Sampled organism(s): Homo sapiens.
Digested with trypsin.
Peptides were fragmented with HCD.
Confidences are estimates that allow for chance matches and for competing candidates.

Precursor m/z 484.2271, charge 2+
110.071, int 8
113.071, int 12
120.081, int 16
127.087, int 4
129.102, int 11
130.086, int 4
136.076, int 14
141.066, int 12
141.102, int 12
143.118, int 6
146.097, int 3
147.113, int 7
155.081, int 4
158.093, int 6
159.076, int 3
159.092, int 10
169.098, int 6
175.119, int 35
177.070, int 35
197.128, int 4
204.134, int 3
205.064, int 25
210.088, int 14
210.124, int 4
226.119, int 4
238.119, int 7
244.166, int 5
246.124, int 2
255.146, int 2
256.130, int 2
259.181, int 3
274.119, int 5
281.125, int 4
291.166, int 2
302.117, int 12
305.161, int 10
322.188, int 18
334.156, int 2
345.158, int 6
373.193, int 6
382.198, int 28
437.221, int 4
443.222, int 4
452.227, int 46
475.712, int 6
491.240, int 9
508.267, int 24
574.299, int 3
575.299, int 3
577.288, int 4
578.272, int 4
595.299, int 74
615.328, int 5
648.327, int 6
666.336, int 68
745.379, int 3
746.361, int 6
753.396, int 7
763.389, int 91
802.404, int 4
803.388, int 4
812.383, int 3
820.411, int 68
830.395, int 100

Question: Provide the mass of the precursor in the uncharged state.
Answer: 966.440 Da, i.e. (m/z − 1.00728) × 2.

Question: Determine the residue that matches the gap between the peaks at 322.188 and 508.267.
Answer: The distance between the peaks is 186.079, which fits the residue mass of tryptophan (W), 186.079.

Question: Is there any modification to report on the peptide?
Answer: Yes. What should be reported: oxidation on M1.

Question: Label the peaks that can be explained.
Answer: 175.119 [y(1)], 322.188 [y(2)], 508.267 [y(3)], 595.299 [y(4)], 666.336 [y(5)], 763.389 [y(6)], 382.198 [y(6)++], 820.411 [y(7)], 205.064 [b(2)], 302.117 [b(3)], 158.093 [y(1)-NH3], 305.161 [y(2)-NH3], 491.240 [y(3)-NH3], 577.288 [y(4)-H2O], 578.272 [y(4)-NH3], 648.327 [y(5)-H2O], 745.379 [y(6)-H2O], 746.361 [y(6)-NH3], 373.193 [y(6)-H2O++], 802.404 [y(7)-H2O], 803.388 [y(7)-NH3], 141.066 [b(2)-CH4SO], 238.119 [b(3)-CH4SO], 177.070 [a(2)], 274.119 [a(3)], 452.227 [prec-CH4SO++], 475.712 [prec-NH3++], 127.087 [int. GP-CO], 141.102 [int. PA-CO], 155.081 [int. GP], 159.076 [int. AS], 169.098 [int. PA], 226.119 [int. GPA], 256.130 [int. PAS], 334.156 [int. WF], 345.158 [int. ASW], 120.081 [imm F], 159.092 [imm W]

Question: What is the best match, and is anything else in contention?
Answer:
#1 M[Oxidation]GPASWFR	secure, 99%

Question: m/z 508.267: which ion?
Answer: The ion y(3) accounts for m/z 508.267: the last 3 residues (WFR), charge 1+.

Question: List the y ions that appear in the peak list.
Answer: y1, y2, y3, y4, y5, y6 and y7.

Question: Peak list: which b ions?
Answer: b2 and b3.